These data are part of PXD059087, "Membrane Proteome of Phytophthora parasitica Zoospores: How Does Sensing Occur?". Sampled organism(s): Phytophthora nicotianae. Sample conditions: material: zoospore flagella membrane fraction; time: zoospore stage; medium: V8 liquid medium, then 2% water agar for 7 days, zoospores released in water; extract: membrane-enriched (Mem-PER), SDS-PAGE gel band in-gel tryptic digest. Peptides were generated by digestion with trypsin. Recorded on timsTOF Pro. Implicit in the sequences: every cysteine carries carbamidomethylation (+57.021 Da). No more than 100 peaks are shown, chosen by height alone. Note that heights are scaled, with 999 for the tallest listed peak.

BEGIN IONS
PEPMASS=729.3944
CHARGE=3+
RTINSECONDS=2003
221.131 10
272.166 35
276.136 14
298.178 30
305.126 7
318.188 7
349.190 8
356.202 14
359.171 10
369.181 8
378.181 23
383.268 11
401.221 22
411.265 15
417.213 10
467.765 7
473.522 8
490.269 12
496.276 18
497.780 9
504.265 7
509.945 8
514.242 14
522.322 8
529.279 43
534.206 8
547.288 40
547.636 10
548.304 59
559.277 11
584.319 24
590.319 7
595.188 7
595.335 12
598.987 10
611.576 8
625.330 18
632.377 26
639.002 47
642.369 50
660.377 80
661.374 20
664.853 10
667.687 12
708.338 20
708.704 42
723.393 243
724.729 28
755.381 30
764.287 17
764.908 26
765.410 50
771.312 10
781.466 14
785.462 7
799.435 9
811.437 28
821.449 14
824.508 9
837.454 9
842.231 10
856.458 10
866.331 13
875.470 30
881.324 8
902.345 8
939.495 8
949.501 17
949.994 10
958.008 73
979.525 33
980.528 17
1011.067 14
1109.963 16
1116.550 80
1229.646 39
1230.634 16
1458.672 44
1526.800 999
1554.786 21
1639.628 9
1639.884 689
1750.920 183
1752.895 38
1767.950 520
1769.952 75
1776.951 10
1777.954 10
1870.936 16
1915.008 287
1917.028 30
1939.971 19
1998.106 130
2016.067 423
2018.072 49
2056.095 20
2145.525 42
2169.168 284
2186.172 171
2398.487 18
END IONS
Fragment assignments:
m/z 272.166: b3
m/z 276.136: int(FQ)
m/z 298.178: int(PTV)
m/z 401.221: b4-H2O
m/z 490.269: int(LTFQ)
m/z 529.279: b5-H2O
m/z 547.288: b5
m/z 595.335: b11-H2O^2+
m/z 632.377: a6
m/z 642.369: b6-H2O
m/z 660.377: b6
m/z 664.853: y13^2+
m/z 723.393: parent-H2O^3+
m/z 755.381: y15-NH3^2+
m/z 811.437: y16-H2O^2+
m/z 856.458: b16^2+
m/z 875.470: y17-H2O^2+
m/z 949.501: b18^2+
m/z 958.008: y18^2+
m/z 1116.550: y11
m/z 1229.646: y12
m/z 1526.800: y15
m/z 1639.884: y16
m/z 1750.920: y17-NH3
m/z 1767.950: y17
m/z 1915.008: y18
m/z 2016.067: y19
m/z 2186.172: parent
Shortlist: {"GLTFQLPTVIHGTNTMVSAAK": 0.90}
PTMs: none
Cleavages seen: 10 of 20
Organism: Phytophthora nicotianae